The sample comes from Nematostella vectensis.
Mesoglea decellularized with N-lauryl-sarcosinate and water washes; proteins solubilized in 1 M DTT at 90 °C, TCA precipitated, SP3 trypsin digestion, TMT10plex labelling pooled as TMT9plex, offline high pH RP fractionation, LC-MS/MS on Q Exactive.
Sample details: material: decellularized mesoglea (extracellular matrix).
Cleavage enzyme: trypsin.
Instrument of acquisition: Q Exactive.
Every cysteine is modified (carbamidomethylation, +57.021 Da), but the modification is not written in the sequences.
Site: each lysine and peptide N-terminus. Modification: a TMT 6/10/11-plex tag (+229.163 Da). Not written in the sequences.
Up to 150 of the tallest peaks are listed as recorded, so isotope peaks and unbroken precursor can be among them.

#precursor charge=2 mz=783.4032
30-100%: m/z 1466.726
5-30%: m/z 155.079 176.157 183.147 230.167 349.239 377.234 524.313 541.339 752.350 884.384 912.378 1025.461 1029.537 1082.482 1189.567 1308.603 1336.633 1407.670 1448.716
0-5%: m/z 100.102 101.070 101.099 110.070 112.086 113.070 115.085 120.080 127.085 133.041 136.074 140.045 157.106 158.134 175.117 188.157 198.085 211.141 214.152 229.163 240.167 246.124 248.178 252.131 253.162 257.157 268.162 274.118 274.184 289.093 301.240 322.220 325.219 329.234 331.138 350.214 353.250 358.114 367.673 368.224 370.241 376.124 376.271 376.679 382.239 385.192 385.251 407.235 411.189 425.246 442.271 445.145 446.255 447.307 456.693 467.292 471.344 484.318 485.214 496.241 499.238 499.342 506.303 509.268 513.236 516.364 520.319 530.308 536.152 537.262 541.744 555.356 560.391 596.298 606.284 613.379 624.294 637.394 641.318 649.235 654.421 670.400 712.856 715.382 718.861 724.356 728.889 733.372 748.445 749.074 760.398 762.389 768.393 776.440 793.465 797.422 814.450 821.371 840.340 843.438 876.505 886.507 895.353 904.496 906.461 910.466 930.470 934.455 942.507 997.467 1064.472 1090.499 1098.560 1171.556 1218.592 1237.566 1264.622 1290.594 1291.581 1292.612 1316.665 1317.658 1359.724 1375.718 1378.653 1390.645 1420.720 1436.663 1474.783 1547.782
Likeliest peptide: FCSQCIGPIRV [almost certain, 99%]
Mods: only the fixed ones; Monoisotopic mass: 1564.8057 Da; Mass error: -8.8 ppm; Share of listed intensity explained: 42%; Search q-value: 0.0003; Protein's organism: Nematostella vectensis; Observed mass: 1564.792 Da
Peak identities: immonium Q at 101.070; immonium R-NH3 at 112.086; immonium F at 120.080; immonium C(cam) at 133.041; tag ion at 230.167; y2-NH3 at 257.157; int. IGP at 268.162; y2 at 274.184; int. CIG at 331.138; a1 at 349.239; int. CSQ-H2O at 358.114; y3-NH3 at 370.241; int. CSQ at 376.124; b1 at 377.234; y4-NH3 at 467.292; y4 at 484.318; a2 at 509.268; y5-NH3 at 524.313; int. CSQC at 536.152; b2 at 537.262; y5 at 541.339; a3 at 596.298; b3-H2O at 606.284; b3 at 624.294; y6-NH3 at 637.394; y6 at 654.421; a4 at 724.356; b4 at 752.350; y7-NH3 at 797.422; y7 at 814.450; a5 at 884.384; b5-NH3 at 895.353; b5 at 912.378; y8 at 942.507; a6 at 997.467; b6 at 1025.461; y9 at 1029.537; b7-H2O at 1064.472; b7 at 1082.482; y10-H2O at 1171.556; y10 at 1189.567; a9 at 1264.622; b9 at 1292.612; a10 at 1420.720; b10 at 1448.716